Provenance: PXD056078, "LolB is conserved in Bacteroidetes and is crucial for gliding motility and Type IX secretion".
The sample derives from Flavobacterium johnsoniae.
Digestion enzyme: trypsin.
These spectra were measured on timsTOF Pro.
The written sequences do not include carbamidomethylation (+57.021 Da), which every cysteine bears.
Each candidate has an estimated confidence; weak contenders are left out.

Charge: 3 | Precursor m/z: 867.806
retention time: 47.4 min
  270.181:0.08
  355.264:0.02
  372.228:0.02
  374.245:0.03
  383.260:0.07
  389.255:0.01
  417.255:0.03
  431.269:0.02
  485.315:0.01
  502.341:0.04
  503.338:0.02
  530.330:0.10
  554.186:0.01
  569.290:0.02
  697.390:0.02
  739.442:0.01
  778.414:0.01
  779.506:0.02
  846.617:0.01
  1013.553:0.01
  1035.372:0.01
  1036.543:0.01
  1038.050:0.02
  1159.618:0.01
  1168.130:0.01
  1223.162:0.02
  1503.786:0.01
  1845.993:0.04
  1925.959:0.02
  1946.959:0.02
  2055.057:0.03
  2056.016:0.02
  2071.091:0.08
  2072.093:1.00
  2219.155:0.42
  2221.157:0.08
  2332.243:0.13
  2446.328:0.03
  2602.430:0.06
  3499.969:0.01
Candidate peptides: {"GVILFPETQLKPYFNDGSVIHVK": "probable"}
Mods: none
Bonds covered: 8 of 22
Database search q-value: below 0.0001
Order taken from the database: G1-V2, P6-E7, T8-L10, K11-D16, G17-I20, H21-K23
Fragment ions:
  270.181:0.08 <b3>
  355.264:0.02 <unknown>
  372.228:0.02 <unknown>
  374.245:0.03 <int. ILF>
  383.260:0.07 <b4>
  389.255:0.01 <unknown>
  417.255:0.03 <unknown>
  431.269:0.02 <unknown>
  485.315:0.01 <unknown>
  502.341:0.04 <a5>
  503.338:0.02 <unknown>
  530.330:0.10 <b5>
  554.186:0.01 <unknown>
  569.290:0.02 <int. PETQL>
  697.390:0.02 <int. PETQLK>
  739.442:0.01 <y7>
  778.414:0.01 <unknown>
  779.506:0.02 <unknown>
  846.617:0.01 <unknown>
  1013.553:0.01 <unknown>
  1035.372:0.01 <unknown>
  1036.543:0.01 <y18++>
  1038.050:0.02 <unknown>
  1159.618:0.01 <unknown>
  1168.130:0.01 <unknown>
  1223.162:0.02 <y21++>
  1503.786:0.01 <y13>
  1845.993:0.04 <y16>
  1925.959:0.02 <unknown>
  1946.959:0.02 <unknown>
  2055.057:0.03 <y18-NH3>
  2056.016:0.02 <unknown>
  2071.091:0.08 <unknown>
  2072.093:1.00 <y18>
  2219.155:0.42 <b20>
  2221.157:0.08 <unknown>
  2332.243:0.13 <y20>
  2446.328:0.03 <unknown>
  2602.430:0.06 <unknown>
  3499.969:0.01 <unknown>